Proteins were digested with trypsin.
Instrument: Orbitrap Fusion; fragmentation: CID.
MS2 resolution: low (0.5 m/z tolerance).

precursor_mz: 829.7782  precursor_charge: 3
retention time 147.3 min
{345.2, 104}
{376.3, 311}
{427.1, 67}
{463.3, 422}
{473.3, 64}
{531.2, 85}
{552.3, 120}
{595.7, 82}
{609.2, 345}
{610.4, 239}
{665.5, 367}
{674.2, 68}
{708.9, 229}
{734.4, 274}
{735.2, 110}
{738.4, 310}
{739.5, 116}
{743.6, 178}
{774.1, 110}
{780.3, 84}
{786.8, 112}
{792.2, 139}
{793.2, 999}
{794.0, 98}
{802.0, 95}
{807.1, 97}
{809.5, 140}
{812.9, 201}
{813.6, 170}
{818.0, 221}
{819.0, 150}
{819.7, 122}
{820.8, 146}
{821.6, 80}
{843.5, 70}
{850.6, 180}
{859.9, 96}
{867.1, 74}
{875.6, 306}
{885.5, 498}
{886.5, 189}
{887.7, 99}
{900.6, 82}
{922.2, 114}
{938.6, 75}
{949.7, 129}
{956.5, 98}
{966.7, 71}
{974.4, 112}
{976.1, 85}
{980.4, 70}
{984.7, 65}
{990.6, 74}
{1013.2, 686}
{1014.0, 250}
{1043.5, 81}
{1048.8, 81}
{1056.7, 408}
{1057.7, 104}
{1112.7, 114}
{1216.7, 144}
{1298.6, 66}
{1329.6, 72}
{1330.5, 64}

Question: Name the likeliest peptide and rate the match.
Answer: [TMT6plex]-DEVMGDNLLLSSVFQFSK[TMT6plex]
Assignment confidence: 99%

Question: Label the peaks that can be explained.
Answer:
345.2: b1
376.3: y1
463.3: y2
609.2: b9++
610.4: y3
665.5: b10++
708.9: b11++
738.4: y4
739.5: y4 M+1
743.6: b12-H2O++
793.2: b13-H2O++
802.0: b13++
875.6: b14++
885.5: y5
886.5: y5 M+1
966.7: y6-H2O
984.7: y6
990.6: b7
1013.2: b16++
1056.7: b17++
1216.7: b9
1329.6: b10
1330.5: b10 M+1